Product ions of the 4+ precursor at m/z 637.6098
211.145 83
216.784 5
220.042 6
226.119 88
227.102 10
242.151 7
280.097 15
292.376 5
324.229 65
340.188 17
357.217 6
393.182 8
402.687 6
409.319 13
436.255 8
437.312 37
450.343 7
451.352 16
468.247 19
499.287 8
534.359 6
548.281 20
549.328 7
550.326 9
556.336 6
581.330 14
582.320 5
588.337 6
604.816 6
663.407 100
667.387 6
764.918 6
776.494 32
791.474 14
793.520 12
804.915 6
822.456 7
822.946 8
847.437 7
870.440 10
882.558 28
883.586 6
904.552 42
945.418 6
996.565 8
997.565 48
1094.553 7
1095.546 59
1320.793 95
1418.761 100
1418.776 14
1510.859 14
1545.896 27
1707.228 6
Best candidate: LPLLPELQPQPLLPQHDS(+79.97)PAK(+4.03)K(+4.03), probability 99%
Modified residues: phosphorylation on S18, a SILAC label on K21 and a SILAC label on K22; Formula: C114H180[2H]8N29O34P; Calculated mass: 2546.4113 Da; Precursor mass error: -0.5 ppm; Backbone bonds with an ion: 12 of 21; Source protein: Pantothenate kinase 1 (PANK1, Q8TE04); Protein's organism: Homo sapiens; Precursor neutral mass: 2546.410 Da
Annotated peaks: 451.352 [y4], 870.440 [y7], 1095.546 [y9], 548.281 [y9++], 604.816 [y10++], 1418.761 [y12], 822.456 [y14++], 211.145 [b2], 324.229 [b3], 437.312 [b4], 534.359 [b5], 663.407 [b6], 776.494 [b7], 904.552 [b8], 997.565 [y9-H3PO4], 499.287 [y9-H3PO4++], 1320.793 [y12-H3PO4], 764.918 [y13-H2O++], 1545.896 [y14-H3PO4], 409.319 [a4], 226.119 [int. QP], 227.102 [int. PE], 242.151 [int. LQ], 340.188 [int. LPE], 436.255 [int. PQPL], 468.247 [int. PELQ], 550.326 [int. PLLPE]

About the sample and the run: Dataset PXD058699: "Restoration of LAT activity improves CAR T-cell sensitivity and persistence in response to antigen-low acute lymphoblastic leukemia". Derived from Homo sapiens. Peptides were produced with trypsin as the protease. Instrument = Q Exactive HF-X. Processing: isotope clusters collapsed and converted to charge 1; other peaks left as measured.